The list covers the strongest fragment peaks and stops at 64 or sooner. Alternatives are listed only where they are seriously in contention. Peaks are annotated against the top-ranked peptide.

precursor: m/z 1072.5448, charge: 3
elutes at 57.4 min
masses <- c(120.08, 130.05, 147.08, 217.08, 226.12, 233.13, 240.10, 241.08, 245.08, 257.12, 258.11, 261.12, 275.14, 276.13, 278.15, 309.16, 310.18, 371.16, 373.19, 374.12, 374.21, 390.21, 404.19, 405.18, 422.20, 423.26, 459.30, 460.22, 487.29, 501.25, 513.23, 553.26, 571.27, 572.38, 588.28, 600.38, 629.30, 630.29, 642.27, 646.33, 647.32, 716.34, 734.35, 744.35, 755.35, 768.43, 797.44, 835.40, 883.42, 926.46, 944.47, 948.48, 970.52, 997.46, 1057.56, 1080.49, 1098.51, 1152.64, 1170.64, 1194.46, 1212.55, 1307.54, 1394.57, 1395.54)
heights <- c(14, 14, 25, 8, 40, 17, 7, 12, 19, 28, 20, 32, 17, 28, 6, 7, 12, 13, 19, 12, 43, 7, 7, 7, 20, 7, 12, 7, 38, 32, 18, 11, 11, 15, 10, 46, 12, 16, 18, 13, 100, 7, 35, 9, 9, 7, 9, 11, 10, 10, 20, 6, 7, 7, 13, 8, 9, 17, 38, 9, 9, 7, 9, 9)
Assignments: 147.08 -> y1 +Q; 275.14 -> y2 +Q; 422.20 -> y3 +F; 647.32 -> y5 +PQ; 734.35 -> y6 +S; 835.40 -> y7 +T; 948.48 -> y8 +L; 487.29 -> b4; 600.38 -> b5 +L; 970.52 -> b9; 1057.56 -> b10 +S; 1170.64 -> b11 +L; 130.05 -> y1-NH3; 257.12 -> y2-H2O; 258.11 -> y2-NH3; 404.19 -> y3-H2O; 405.18 -> y3-NH3; 630.29 -> y5-NH3; 716.34 -> y6-H2O; 1152.64 -> b11-H2O; 459.30 -> a4; 572.38 -> a5; 217.08 -> internal ES; 226.12 -> internal PQ; 233.13 -> internal PY-CO; 245.08 -> internal DE; 261.12 -> internal PY; 276.13 -> internal QF; 371.16 -> internal PSGE; 373.19 -> internal PQF; 374.21 -> internal LPY; 460.22 -> internal SPQF; 501.25 -> internal PQFQ; 513.23 -> internal PQTAD; 571.27 -> internal PSGESL; 642.27 -> internal PQTADE; 120.08 -> immonium F
Proposed peptide: LLPYLPSGESLPQTADEIQNTLTSPQFQQ (90%)
PTMs: none
Precursor error: +2.9 ppm
Matched intensity: 76%
Source protein: Proteasomal ubiquitin receptor ADRM1 (ADRM1, Q16186)
Stretches of unproven order: L1-Y4, P6-E9, P12-T21, P25-Q26

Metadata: The sample analysed here came from Homo sapiens. MS/MS fragmentation: HCD.